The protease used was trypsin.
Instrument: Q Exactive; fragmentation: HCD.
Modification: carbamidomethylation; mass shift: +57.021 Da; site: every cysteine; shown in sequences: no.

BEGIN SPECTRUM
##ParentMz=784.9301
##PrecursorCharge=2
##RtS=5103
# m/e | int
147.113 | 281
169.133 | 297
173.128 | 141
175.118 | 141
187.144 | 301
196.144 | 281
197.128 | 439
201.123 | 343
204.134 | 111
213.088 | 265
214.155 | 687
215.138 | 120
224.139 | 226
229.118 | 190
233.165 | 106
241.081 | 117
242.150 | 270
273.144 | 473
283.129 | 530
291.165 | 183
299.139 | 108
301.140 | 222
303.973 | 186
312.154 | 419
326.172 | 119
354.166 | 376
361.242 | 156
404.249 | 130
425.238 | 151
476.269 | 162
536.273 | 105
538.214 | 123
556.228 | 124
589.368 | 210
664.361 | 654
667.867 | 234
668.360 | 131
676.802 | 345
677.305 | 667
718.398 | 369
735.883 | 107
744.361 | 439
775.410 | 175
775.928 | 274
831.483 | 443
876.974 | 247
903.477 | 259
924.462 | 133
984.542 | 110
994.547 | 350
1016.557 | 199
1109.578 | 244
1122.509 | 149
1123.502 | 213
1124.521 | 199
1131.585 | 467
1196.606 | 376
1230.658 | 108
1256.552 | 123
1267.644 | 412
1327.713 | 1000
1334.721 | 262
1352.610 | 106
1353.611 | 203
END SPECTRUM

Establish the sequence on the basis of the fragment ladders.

The precursor ion at m/z 784.9301 carries charge 2+, so its neutral mass is 1567.846 Da.

In the y series, reading runs from the C-terminus and begins at water plus a proton (19.018):
y1 147.113: +128.095 = K
y2 204.134: +57.021 = G
y3 291.165: +87.031 = S
y4 404.249: +113.084 = L/I
y 775.410: +371.161 = residues left unassigned
y 903.477: +128.067 = Q
y 1016.557: +113.080 = L/I
y 1131.585: +115.028 = D
y 1230.658: +99.073 = V
y 1327.713: +97.055 = P
Remaining mass between the last y ion and MH+: 241.14 = a gap that may be L/I + Q (this step gives no order)

From these steps alone: [241.14]PVDLQ[371.161]LSGK. L is written for L/I.

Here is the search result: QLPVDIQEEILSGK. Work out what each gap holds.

241.14 = QL (calculated 241.143)
371.161 = EEI (calculated 371.169)
Its calculated mass is 1567.846 Da, and the precursor gives 1567.846.

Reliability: 99%
Peaks accounted for: y12 = 1327.71 | a2 = 214.16 | y12(2+) = 664.36 | y10 = 1131.59 | internal-PVD = 312.15 | y1 = 147.11 | parent-18(2+) = 775.93 | b2 = 242.15 | y8 = 903.48 | b2-18 = 224.14 | y9 = 1016.56 | y3 = 291.17 | y7 = 775.41 | internal-LPVD = 425.24 | y4 = 404.25 | y2 = 204.13 | y11 = 1230.66 | b5-17 = 536.27